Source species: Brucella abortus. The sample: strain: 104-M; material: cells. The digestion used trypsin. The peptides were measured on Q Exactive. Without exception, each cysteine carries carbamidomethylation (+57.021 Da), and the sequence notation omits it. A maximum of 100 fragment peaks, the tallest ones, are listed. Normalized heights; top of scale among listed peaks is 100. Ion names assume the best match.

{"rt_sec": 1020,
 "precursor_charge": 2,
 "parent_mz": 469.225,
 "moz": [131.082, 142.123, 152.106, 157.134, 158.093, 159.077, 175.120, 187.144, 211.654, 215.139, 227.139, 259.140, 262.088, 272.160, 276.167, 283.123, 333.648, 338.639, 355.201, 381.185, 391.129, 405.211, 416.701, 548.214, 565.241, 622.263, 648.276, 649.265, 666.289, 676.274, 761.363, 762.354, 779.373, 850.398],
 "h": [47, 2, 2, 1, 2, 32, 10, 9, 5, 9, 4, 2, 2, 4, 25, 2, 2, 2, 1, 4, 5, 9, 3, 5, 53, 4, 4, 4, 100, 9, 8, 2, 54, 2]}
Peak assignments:
175.120 y1
276.167 y2
405.211 y3
565.241 y4
283.123 y4++
666.289 y5
333.648 y5++
779.373 y6
159.077 b2
272.160 b3
158.093 y1-NH3
259.140 y2-NH3
548.214 y4-NH3
648.276 y5-H2O
649.265 y5-NH3
761.363 y6-H2O
762.354 y6-NH3
381.185 y6-H2O++
416.701 y7-H2O++
355.201 b4-H2O
131.082 a2
187.144 LT-CO internal
215.139 LT internal
262.088 TC internal
391.129 TCE internal
Shortlist: {"SALTCETR": "near certain"}
Modifications: only the fixed ones
Elemental formula: C36H64N12O15S
Monoisotopic mass: 936.4335 Da
Explained intensity: 93%
Backbone bonds with an ion: 6 of 7
From protein: DNA-directed RNA polymerase subunit beta' (rpoC, Q57CP9)
Position in protein: 881-888
Protein's organism: Brucella abortus
Neutral mass: 936.435 Da